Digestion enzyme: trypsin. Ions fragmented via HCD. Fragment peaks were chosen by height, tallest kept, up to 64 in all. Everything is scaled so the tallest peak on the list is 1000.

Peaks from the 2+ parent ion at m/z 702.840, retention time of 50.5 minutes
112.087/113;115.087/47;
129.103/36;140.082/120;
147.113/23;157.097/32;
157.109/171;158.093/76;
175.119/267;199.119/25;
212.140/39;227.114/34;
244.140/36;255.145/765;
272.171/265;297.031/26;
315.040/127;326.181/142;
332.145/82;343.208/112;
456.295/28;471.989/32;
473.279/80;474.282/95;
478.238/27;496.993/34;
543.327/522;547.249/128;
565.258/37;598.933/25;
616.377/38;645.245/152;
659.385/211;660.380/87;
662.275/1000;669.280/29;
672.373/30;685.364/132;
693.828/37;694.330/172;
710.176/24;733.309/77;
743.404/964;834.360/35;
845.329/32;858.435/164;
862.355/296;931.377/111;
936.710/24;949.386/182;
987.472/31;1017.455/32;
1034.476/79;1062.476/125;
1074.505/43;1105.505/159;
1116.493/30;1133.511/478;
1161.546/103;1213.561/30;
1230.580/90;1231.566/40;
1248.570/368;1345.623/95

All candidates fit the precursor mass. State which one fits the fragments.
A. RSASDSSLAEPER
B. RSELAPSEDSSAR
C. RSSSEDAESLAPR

(C)

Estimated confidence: 99%
Assignments: 112.087 immonium R-NH3; 157.109 y(1)-H2O; 158.093 y(1)-NH3; 175.119 y(1); 227.114 b(2)-NH3; 244.140 b(2); 255.145 y(2)-NH3; 272.171 y(2); 326.181 y(3)-NH3; 343.208 y(3); 456.295 y(4); 543.327 y(5); 547.249 b(5); 645.245 b(6)-NH3; 662.275 b(6); 672.373 y(6); 693.828 parent-H2O 2+; 694.330 parent-NH3 2+; 733.309 b(7); 743.404 y(7); 834.360 a(8); 845.329 b(8)-NH3; 858.435 y(8); 862.355 b(8); 931.377 b(9)-H2O; 949.386 b(9); 987.472 y(9); 1034.476 a(10); 1062.476 b(10); 1074.505 y(10); 1116.493 b(11)-NH3; 1133.511 b(11); 1161.546 y(11); 1230.580 b(12); 1248.570 y(12)